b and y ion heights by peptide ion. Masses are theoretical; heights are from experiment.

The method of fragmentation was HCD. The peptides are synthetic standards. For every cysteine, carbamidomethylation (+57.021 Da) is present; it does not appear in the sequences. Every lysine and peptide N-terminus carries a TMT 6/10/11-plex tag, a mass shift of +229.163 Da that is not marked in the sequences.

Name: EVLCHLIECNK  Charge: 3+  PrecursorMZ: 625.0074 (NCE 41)
peak(359.213, 200) b1
peak(376.276, 190) y1
peak(434.731, 230) b5++
peak(458.281, 420) b2
peak(490.319, 160) y2
peak(491.273, 30) b6++
peak(571.365, 679) b3
peak(650.349, 240) y3
peak(731.396, 999) b4
peak(779.392, 290) y4
peak(868.455, 100) b5
peak(892.476, 220) y5
peak(981.539, 10) b6
peak(1005.560, 50) y6

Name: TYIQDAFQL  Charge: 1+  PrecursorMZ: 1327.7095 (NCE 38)
peak(331.218, 629) b1
peak(494.281, 889) b2
peak(607.365, 410) b3
peak(735.424, 180) b4
peak(850.451, 999) b5
peak(921.488, 210) b6
peak(1068.556, 70) b7
peak(1196.615, 20) b8

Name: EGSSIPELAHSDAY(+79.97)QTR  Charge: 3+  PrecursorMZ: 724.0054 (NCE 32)
peak(175.119, 170) y1
peak(359.213, 50) b1
peak(529.209, 619) y8++
peak(564.727, 130) y9++
peak(590.298, 270) b4
peak(621.269, 160) y10++
peak(625.833, 160) b10++
peak(647.255, 30) y4
peak(669.349, 130) b11++
peak(703.382, 999) b5
peak(726.862, 140) b12++
peak(734.317, 270) y12++
peak(833.319, 180) y6
peak(920.351, 609) y7
peak(929.478, 410) b7
peak(1042.562, 170) b8
peak(1057.410, 280) y8
peak(1113.599, 370) b9
peak(1128.447, 170) y9
peak(1241.531, 40) y10

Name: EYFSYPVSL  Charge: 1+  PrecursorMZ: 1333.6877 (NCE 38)
peak(219.134, 40) y2
peak(318.202, 10) y3
peak(359.213, 999) b1
peak(415.255, 50) y4
peak(522.276, 839) b2
peak(578.318, 10) y5
peak(669.345, 829) b3
peak(756.377, 829) b4
peak(919.440, 170) b5
peak(1016.493, 30) b6
peak(1115.561, 10) b7

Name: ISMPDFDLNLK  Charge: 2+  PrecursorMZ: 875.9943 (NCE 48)
peak(343.254, 819) b1
peak(376.276, 390) y1
peak(430.286, 999) b2
peak(489.360, 160) y2
peak(561.327, 150) b3
peak(603.403, 80) y3
peak(716.487, 60) y4
peak(773.406, 90) b5
peak(831.514, 10) y5
peak(978.582, 10) y6
peak(1035.502, 50) b7